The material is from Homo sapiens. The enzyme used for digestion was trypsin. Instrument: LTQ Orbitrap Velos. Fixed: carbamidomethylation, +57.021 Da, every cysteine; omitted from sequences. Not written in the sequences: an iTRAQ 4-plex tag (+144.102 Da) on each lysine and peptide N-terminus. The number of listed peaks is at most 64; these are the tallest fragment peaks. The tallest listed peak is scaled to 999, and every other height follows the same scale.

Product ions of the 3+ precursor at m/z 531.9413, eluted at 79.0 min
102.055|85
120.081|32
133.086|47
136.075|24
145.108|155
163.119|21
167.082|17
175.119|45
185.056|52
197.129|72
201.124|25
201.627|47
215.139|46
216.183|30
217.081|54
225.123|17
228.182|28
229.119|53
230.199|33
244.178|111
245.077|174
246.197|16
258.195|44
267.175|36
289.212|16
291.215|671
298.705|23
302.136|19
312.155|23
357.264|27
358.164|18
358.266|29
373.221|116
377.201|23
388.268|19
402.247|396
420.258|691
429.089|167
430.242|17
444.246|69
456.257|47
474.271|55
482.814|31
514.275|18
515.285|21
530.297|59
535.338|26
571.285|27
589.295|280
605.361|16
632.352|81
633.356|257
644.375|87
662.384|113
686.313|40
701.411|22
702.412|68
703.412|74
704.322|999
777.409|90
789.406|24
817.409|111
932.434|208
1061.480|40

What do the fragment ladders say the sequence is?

The neutral mass of the precursor (m/z 531.9413, 3+) is 1592.802 Da.

y ions: C-terminus first, starting mass water plus a proton (19.018):
y1 291.215: +272.197 = K(+144.10)
y2 420.258: +129.043 = E
y4 662.384: +242.126 = a gap (could be E + L/I, in either order)
y5 777.409: +115.025 = D
Gap between the last y ion and the whole peptide (MH+): 816.40 = an unread stretch

b ladder (N-terminus first), start = proton (1.007):
b1 258.195: +257.188 = L/I with the terminal +144.10
b2 373.221: +115.026 = D
b3 474.271: +101.050 = T
b4 589.295: +115.024 = D
b5 704.322: +115.027 = D
b6 817.409: +113.087 = L/I
b7 932.434: +115.025 = D
b8 1061.480: +129.046 = E
Subtract the last b ion from the whole peptide (MH+, less water): 514.32 = an unread stretch

From b 1061.480, y 420.258 and the neutral mass: 113.08 = L/I

The peptide LDTDDLDEIEK is the match, with a theoretical mass of 1592.802 Da. The steps do not tell L from I, so the letters chosen there are not shown by the ladders.

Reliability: high
Interpreted peaks: 102.055 imm E, 145.108 tag ion, 201.124 int. DL-CO, 201.627 y2-H2O²⁺, 217.081 int. DT, 229.119 int. DL, 230.199 a1, 245.077 int. DE, 258.195 b1, 267.175 y3²⁺, 291.215 y1, 358.164 int. LDE, 373.221 b2, 402.247 y2-H2O, 420.258 y2, 456.257 b3-H2O, 474.271 b3, 571.285 b4-H2O, 589.295 b4, 644.375 y4-H2O, 662.384 y4, 686.313 b5-H2O, 704.322 b5, 777.409 y5, 789.406 a6, 817.409 b6, 932.434 b7, 1061.480 b8